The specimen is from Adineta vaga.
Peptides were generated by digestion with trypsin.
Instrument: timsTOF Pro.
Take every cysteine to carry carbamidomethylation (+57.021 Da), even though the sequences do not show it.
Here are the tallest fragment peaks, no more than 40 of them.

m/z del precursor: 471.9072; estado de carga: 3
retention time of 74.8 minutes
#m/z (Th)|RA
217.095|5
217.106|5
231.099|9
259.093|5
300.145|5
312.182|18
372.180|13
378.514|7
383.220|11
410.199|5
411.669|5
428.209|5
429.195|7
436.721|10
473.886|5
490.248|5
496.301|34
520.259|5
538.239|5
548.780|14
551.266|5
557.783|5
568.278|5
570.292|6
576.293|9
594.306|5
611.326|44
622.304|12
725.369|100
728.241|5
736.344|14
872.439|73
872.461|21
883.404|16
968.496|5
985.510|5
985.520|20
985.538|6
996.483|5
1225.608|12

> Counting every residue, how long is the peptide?
It contains 12 residues.

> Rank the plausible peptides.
{"GIEELFNDLAHR": "99%"}

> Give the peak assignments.
y6: 725.369
y7: 872.439
y5: 611.326
y4: 496.301
y8: 985.520
y2: 312.182
y9-H2O++: 548.780
y10++: 622.304
y10-H2O: 1225.608
y3: 383.220
y7++: 436.721
internal EE-CO: 231.099
b4: 429.195
y8-NH3: 968.496
y7-NH3++: 428.209
y9++: 557.783
internal EE: 259.093
y5-NH3: 594.306

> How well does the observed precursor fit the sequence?
The error is -3.6 ppm, given a calculated m/z of 471.9089.

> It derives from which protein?
Ras-related protein Rab-21 (IZO911_LOCUS40775, A0A815MT81, Adineta steineri), residues 155 to 166 (not unique: other genes encoding it, 4).

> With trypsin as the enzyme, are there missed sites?
No missed sites.